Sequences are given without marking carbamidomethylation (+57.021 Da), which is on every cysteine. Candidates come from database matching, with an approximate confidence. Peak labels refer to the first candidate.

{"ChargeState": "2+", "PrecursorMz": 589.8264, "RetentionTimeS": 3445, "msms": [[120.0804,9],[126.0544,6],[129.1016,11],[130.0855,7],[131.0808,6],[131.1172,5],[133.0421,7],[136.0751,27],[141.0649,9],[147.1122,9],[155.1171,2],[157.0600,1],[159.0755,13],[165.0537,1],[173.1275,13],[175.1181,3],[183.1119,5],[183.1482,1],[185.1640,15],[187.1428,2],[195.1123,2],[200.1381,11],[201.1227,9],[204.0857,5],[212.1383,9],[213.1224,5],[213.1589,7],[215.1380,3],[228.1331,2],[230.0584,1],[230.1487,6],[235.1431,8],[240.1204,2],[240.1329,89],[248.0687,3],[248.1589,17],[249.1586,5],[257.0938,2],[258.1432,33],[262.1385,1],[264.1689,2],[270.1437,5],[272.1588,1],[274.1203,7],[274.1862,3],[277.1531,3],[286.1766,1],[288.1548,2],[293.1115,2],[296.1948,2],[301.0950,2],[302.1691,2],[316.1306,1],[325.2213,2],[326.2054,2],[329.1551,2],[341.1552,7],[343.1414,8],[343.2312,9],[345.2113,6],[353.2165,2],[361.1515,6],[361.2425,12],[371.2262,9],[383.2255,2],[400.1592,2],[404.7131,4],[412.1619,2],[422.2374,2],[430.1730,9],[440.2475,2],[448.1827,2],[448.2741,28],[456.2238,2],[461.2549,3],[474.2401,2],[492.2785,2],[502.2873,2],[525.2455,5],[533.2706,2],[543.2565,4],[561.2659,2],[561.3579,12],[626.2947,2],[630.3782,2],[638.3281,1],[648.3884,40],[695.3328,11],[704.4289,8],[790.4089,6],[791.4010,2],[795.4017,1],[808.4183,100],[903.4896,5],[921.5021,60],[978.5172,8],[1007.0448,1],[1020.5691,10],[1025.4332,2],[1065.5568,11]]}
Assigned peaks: {"y1-H2O": 129.1016, "y1-NH3": 130.0855, "a2": 131.0808, "Imm-C(cam)": 133.0421, "b2-H2O": 141.0649, "y1": 147.1122, "b2": 159.0755, "int TV-CO": 173.1275, "int TV-H2O": 183.1119, "int VL-CO": 185.1640, "int LT-CO": 187.1428, "int TV": 201.1227, "int VL": 213.1589, "int LT": 215.1380, "int CS-H2O": 230.0584, "a3": 230.1487, "b3-H2O": 240.1329, "int CS": 248.0687, "y2": 248.1589, "b3": 258.1432, "int SLS-H2O": 270.1437, "int LC": 274.1203, "int SLS": 288.1548, "int SLT": 302.1691, "int LCS-H2O": 343.1414, "y3-H2O": 343.2312, "b4-H2O": 353.2165, "int LCS": 361.1515, "y3": 361.2425, "b4": 371.2262, "y7++": 404.7131, "int CSLS": 448.1827, "y4": 448.2741, "y8++": 461.2549, "y5": 561.3579, "y6-H2O": 630.3782, "y6": 648.3884, "y7-H2O": 790.4089, "y7": 808.4183, "y8-H2O": 903.4896, "y8": 921.5021, "y9": 1020.5691}
Match: GTVLCSLSLTK
Confidence: very strong
PTMs: only the fixed ones
Chemical formula: C50H91N13O17S
Theoretical neutral mass: 1177.6377 Da
Explained intensity: 72%
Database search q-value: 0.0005
Source protein: Probable thioesterase YBR096W (YBR096W, P38256)
Taxon: Saccharomyces cerevisiae
Observed mass: 1177.638 Da

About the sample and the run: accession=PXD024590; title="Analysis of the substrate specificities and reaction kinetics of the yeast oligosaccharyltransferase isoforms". Sample: Saccharomyces cerevisiae. The study compares the two isoforms of the yeast oligosaccharyltransferase complex, containing either Ost3p or Ost6p, purified from engineered strains that express only one isoform. Mass spectrometry of the purified complexes measured glycosylation site occupancy (after EndoH treatment) and site-specific glycan profiles on the complex glycoproteins Stt3p, Wbp1p and Ost1p. Kinetic assays with synthetic peptides and lipid-linked oligosaccharides were done separately by UPLC. Sample conditions: strain: BY4742 derivative; material: purified oligosaccharyltransferase complex; genotype: OST3 complex only (ost6 deletion, OST3 overexpression, OST4-1D4 tag); extract: tryptic peptides, EndoH deglycosylated. The enzyme used for digestion was trypsin. The instrument in this experiment was Q Exactive; ions were fragmented by HCD.